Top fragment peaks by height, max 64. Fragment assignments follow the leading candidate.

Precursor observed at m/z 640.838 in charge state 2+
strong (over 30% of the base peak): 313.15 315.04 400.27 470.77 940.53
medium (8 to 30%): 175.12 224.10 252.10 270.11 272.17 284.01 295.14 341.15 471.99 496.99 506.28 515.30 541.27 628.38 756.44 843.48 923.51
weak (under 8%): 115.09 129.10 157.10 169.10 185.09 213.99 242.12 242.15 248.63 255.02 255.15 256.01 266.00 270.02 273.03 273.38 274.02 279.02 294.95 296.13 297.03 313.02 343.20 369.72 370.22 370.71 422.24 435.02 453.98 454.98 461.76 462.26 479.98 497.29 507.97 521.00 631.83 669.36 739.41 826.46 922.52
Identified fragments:
m/z 157.10: int PS-CO
m/z 169.10: int AP
m/z 175.12: y1
m/z 185.09: int PS
m/z 242.12: a3
m/z 242.15: int QL
m/z 252.10: b3-H2O
m/z 255.15: y2-NH3
m/z 270.11: b3
m/z 272.17: y2
m/z 313.15: a4
m/z 341.15: b4
m/z 369.72: y6-H2O²⁺
m/z 370.22: y6-NH3²⁺
m/z 400.27: y3
m/z 422.24: y7²⁺
m/z 461.76: y8-H2O²⁺
m/z 462.26: y8-NH3²⁺
m/z 470.77: y8²⁺
m/z 497.29: y4-H2O
m/z 506.28: y9²⁺
m/z 515.30: y4
m/z 541.27: int PSQLD
m/z 628.38: y5
m/z 631.83: p-H2O²⁺
m/z 739.41: y6-NH3
m/z 756.44: y6
m/z 826.46: y7-NH3
m/z 843.48: y7
m/z 922.52: y8-H2O
m/z 923.51: y8-NH3
m/z 940.53: y8
Match: [Gln->pyro-Glu]-QSAAPSQLDKPR [confident, 99%]
Calculated monoisotopic mass: 1279.6521 Da
Bonds covered: 9 of 11
Observed mass: 1279.661 Da
Stretches of unproven order: Q1-A3

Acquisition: Sample species: Homo sapiens. Method used for fragmentation: HCD.